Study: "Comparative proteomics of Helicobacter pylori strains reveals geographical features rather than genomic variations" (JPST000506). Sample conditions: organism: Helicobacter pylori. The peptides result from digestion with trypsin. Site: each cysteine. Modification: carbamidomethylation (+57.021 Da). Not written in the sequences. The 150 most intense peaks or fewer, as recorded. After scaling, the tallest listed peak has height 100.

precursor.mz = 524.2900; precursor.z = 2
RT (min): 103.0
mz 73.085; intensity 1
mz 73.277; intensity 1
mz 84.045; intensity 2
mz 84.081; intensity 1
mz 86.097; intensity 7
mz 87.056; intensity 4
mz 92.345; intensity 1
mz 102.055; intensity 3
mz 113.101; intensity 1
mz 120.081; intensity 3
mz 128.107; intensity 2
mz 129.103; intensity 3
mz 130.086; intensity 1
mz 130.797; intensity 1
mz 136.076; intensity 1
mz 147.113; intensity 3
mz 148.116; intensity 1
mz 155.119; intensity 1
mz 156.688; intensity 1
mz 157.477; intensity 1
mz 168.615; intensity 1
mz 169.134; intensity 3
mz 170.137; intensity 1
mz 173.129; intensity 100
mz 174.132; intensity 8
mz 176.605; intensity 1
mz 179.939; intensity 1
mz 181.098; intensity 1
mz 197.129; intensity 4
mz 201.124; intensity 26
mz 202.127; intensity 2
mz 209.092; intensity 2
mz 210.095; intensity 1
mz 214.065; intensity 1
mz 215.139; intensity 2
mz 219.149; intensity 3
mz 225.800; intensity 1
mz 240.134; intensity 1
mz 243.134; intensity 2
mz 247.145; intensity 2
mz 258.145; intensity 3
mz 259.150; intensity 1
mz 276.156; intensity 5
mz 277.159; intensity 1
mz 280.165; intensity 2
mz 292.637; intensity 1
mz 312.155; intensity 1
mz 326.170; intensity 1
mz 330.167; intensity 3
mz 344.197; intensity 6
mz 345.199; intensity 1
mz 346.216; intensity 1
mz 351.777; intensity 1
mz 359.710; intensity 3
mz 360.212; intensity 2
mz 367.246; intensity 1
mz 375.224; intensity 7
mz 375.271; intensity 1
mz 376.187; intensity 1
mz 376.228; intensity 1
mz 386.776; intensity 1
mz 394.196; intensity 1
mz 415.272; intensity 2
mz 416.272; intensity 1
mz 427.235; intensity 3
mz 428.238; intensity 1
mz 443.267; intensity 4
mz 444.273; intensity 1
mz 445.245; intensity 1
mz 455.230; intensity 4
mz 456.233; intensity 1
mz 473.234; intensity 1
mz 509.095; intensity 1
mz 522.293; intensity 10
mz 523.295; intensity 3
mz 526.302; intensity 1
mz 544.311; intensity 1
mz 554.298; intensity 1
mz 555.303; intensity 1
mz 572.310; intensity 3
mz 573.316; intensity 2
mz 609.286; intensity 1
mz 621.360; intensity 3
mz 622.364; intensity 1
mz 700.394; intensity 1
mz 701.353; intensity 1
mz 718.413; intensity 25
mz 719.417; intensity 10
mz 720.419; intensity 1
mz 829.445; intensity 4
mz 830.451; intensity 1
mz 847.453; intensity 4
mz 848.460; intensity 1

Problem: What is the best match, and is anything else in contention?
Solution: SLEPVFVEK (99%)

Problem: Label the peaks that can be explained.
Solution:
ion	m/z
a2	173.129
b2	201.124
y6	718.413
y6 M+1	719.417
y4	522.293
a2 M+1	174.132
immonium L/I	86.097
y3	375.224
int(PVF)	344.197
y2	276.156
int(PV)	197.129
y7	847.453
int(PVFV)	443.267
y7-H2O	829.445
int(PV-CO)	169.134
y6(2+)	359.710
immonium E	102.055
y4 M+1	523.295
int(PVFVE)	572.310
y2-H2O	258.145
y1	147.113
b3	330.167
immonium F	120.081
int(VF-CO)	219.149
y1-H2O	129.103
y5	621.360
b2 M+1	202.127
immonium E-H2O	84.045
int(LE-CO)	215.139
int(VF)	247.145
int(LE)	243.134
y6(2+) M+1	360.212
int(PVFVE) M+1	573.316
y7 M+1	848.460
y5 M+1	622.364
y1-NH3	130.086
y6 M+2	720.419
immonium K-NH3	84.081
int(FVE)	376.187
int(PVF) M+1	345.199
y7-H2O M+1	830.451
y3 M+1	376.228
int(PVFV) M+1	444.273
b3-H2O	312.155
int(EPV)	326.170
int(VFV)	346.216
y2-H2O M+1	259.150
y1 M+1	148.116
y2 M+1	277.159
int(PV-CO) M+1	170.137

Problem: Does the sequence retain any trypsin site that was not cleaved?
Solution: No missed cleavages.

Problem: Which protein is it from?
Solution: DUF3972 domain-containing protein (RGC63_02320, A0AAW9KRI1, Helicobacter pylori), residues 103 to 111; number of other genes with the same peptide: 35.

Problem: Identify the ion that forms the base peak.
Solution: You are looking at a2 at m/z 173.129, which corresponds to the first 2 residues (SL), charge 1+, minus CO.